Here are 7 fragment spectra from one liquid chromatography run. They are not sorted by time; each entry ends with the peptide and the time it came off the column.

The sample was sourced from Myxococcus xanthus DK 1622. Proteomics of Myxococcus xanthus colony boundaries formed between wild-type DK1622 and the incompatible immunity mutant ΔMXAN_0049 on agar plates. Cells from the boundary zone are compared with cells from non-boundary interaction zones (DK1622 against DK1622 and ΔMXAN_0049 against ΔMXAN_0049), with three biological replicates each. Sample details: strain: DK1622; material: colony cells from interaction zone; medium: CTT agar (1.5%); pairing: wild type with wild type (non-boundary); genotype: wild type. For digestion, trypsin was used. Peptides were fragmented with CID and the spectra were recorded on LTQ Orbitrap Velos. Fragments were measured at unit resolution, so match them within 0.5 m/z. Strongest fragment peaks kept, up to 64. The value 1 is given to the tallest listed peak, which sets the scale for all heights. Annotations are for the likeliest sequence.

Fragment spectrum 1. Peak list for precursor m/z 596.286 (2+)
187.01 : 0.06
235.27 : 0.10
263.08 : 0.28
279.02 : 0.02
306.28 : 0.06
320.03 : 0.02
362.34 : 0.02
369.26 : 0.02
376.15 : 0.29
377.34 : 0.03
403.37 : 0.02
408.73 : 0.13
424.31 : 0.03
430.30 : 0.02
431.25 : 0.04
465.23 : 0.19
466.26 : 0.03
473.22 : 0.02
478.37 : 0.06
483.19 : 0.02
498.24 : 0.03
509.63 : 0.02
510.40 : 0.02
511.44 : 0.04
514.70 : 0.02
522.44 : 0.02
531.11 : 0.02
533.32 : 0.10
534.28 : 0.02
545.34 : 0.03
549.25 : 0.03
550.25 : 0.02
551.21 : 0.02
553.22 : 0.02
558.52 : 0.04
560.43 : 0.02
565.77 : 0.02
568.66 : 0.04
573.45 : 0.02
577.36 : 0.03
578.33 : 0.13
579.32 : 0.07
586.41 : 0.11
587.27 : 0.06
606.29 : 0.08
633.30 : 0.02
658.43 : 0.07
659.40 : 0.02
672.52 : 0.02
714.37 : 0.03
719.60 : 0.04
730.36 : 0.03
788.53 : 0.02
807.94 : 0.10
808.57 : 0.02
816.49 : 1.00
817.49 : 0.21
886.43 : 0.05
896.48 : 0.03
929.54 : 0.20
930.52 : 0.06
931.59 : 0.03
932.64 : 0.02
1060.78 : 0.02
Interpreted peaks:
235.27,a2
263.08,b2
306.28,y2
376.15,b3
377.34,b3 M+1
408.73,y8^2
465.23,y9^2
478.37,y4
549.25,y5
586.41,b5
606.29,y6
714.37,b7
816.49,y8
817.49,y8 M+1
886.43,b9
929.54,y9
930.52,y9 M+1
Best hit: MMLPIGAGDMR (confidence 0.99)
Elution time: 73.9 minutes

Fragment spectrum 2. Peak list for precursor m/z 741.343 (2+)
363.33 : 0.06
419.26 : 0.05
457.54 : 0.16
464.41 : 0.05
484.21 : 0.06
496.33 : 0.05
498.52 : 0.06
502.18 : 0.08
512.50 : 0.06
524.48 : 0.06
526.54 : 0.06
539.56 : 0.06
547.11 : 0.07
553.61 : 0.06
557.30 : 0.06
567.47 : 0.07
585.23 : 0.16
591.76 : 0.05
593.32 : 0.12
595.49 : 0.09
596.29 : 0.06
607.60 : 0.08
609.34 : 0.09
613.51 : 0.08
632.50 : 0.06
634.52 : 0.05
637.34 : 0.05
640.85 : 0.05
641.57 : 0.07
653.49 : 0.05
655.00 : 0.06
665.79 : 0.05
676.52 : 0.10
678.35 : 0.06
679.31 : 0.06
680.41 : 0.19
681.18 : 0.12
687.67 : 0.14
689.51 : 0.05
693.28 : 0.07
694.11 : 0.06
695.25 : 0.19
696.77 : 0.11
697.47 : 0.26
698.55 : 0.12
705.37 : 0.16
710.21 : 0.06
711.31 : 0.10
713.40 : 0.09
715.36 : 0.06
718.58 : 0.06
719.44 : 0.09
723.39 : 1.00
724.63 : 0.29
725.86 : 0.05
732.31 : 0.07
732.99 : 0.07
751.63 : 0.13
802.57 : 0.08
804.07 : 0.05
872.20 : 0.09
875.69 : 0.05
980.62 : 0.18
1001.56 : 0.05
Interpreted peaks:
363.33,y3
464.41,y4
484.21,b5-H2O
502.18,b5
585.23,b6-H2O
593.32,y5
680.41,y6
713.40,b7-H2O
751.63,y7
802.57,b8
980.62,y9
1001.56,b10-NH3
Best hit: AEATETQASETSTR (confidence 0.99)
Elution time: 31.1 minutes

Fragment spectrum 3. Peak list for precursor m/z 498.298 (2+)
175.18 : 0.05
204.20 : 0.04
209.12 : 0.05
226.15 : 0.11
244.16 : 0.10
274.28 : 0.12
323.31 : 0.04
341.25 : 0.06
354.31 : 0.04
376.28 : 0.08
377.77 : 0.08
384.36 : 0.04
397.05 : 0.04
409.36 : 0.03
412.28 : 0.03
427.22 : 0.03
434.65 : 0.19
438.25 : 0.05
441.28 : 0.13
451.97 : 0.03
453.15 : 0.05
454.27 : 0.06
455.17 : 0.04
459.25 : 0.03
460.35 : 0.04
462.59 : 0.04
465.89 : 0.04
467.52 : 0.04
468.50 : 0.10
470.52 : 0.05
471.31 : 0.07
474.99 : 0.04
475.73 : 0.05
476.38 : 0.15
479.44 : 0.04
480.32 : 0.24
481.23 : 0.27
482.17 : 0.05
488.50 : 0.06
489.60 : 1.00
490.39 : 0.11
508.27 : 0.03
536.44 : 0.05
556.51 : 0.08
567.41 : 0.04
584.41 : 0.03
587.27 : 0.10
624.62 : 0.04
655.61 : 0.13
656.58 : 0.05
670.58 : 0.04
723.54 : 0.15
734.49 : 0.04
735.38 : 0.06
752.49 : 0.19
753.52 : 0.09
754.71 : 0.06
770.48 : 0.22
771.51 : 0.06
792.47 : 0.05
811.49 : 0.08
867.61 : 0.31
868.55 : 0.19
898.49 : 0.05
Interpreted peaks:
209.12,b2-NH3
226.15,b2
244.16,y2
341.25,b3
354.31,y3-H2O
412.28,b4
454.27,y4-NH3
471.31,y4
489.60,parent-H2O^2
508.27,b5-NH3
567.41,y5-NH3
584.41,y5
655.61,y6
656.58,y6 M+1
734.49,b7-H2O
735.38,b7-NH3
752.49,b7
753.52,b7 M+1
770.48,y7
771.51,y7 M+1
867.61,y8
868.55,y8 M+1
Best hit: KPDAIVQPK (confidence 0.99)
Elution time: 36.4 minutes

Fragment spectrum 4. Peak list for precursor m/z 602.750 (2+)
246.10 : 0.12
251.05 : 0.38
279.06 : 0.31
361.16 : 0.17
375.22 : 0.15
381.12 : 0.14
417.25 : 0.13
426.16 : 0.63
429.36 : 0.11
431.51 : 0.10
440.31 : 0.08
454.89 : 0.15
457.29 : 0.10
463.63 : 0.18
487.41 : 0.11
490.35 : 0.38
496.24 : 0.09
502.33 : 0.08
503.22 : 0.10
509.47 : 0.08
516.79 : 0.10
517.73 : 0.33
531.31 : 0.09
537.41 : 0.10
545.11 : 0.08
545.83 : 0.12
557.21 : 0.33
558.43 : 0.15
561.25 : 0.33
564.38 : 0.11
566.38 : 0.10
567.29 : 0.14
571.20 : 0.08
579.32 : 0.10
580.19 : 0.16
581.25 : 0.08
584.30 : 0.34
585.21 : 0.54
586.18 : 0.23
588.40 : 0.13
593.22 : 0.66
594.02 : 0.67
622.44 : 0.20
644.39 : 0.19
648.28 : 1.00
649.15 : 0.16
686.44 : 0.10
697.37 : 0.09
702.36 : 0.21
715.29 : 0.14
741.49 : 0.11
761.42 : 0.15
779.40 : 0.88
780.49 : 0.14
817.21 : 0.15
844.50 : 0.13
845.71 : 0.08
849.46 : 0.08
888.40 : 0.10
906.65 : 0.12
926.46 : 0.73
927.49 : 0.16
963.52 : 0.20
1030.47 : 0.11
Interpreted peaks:
246.10,y2
251.05,a2
279.06,b2
361.16,y3
426.16,b3
490.35,y4
545.11,y9^2
557.21,b4
561.25,y5
594.02,parent-H2O^2
644.39,b5
648.28,y6
649.15,y6 M+1
715.29,b6
779.40,y7
780.49,y7 M+1
926.46,y8
927.49,y8 M+1
1030.47,b9
Best hit: DYFMSAEDAR (confidence 0.99)
Elution time: 62.4 minutes

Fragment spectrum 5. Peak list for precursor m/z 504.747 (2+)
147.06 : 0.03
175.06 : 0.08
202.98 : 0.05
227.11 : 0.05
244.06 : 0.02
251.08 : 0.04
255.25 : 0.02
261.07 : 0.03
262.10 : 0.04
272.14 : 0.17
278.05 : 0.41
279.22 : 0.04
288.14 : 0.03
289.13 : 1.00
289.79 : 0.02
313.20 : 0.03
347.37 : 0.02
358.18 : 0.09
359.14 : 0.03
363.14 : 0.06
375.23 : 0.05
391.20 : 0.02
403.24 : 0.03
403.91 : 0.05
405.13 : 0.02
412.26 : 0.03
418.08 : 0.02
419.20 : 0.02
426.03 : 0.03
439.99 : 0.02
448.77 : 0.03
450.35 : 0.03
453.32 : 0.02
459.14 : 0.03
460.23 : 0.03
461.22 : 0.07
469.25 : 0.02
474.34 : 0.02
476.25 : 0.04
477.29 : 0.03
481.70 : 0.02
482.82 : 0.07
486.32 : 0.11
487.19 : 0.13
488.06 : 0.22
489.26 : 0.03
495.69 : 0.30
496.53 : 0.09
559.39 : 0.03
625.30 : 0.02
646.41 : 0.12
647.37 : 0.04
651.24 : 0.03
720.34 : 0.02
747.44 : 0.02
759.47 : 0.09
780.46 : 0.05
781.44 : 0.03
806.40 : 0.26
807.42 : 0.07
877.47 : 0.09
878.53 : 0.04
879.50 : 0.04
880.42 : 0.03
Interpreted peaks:
147.06,y1
175.06,a2
262.10,y2
358.18,y3-NH3
359.14,y3-NH3 M+1
363.14,b3
375.23,y3
495.69,parent-H2O^2
559.39,y5
646.41,y6
647.37,y6 M+1
747.44,b7
806.40,y7
807.42,y7 M+1
877.47,y8
878.53,y8 M+1
Best hit: MAC[Carbamidomethyl]SALIDK (confidence 0.99)
Elution time: 48.1 minutes

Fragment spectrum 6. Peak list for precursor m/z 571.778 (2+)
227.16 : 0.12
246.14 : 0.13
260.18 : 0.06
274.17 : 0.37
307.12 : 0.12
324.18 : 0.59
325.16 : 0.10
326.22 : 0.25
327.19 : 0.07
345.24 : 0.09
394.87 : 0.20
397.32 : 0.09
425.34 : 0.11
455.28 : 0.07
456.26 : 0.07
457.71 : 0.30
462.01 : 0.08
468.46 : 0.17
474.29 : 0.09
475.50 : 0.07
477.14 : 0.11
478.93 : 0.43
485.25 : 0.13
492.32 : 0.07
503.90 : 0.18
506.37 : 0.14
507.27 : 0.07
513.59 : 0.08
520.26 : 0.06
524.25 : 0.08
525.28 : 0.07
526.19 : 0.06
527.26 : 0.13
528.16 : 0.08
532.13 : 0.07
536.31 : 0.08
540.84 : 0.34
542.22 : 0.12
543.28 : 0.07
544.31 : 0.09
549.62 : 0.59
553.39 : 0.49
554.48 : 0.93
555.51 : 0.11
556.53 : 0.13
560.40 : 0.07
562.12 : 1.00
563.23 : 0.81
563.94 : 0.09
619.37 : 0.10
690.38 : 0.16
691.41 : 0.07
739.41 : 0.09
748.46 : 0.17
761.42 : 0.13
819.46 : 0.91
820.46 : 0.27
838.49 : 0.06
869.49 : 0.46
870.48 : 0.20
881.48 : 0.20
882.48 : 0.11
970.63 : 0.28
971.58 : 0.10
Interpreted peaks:
324.18,b2
345.24,y3-NH3
478.93,y9^2
524.25,b4
544.31,y5-H2O
619.37,y6
748.46,y7
819.46,y8
820.46,y8 M+1
Best hit: WHAEGSLTNK (confidence 0.90)
Elution time: 44.4 minutes

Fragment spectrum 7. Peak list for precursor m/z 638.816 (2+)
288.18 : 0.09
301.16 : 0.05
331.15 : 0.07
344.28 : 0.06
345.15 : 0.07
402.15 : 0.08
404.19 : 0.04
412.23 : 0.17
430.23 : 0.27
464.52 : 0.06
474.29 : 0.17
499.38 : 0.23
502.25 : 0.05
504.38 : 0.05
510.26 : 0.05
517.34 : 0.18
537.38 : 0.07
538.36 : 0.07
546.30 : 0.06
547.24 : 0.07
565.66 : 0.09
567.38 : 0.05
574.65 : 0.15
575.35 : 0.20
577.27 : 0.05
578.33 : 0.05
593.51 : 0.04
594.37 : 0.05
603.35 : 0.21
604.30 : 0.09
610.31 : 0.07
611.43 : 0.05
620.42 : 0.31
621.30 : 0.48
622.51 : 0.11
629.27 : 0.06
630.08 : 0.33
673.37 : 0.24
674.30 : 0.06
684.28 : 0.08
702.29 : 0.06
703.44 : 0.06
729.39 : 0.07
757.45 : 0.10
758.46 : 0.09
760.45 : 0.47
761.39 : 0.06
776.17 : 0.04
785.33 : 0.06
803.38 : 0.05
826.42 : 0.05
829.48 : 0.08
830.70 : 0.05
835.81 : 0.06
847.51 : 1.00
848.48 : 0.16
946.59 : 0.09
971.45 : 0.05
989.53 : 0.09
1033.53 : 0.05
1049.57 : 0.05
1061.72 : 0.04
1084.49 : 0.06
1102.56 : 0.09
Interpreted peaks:
288.18,y2
331.15,b4
402.15,a5
412.23,b5-H2O
430.23,b5
474.29,y3
517.34,b6
546.30,a7
575.35,y4
610.31,y11^2
630.08,parent-H2O^2
684.28,b8-H2O
702.29,b8
703.44,y5
760.45,y6
761.39,y6 M+1
785.33,b9-H2O
803.38,b9
829.48,y7-H2O
847.51,y7
848.48,y7 M+1
946.59,y8
971.45,b10-H2O
989.53,b10
1061.72,y9
1084.49,b11-H2O
1102.56,b11
Best hit: GASDVSGQTWIR (confidence 0.99)
Elution time: 58.0 minutes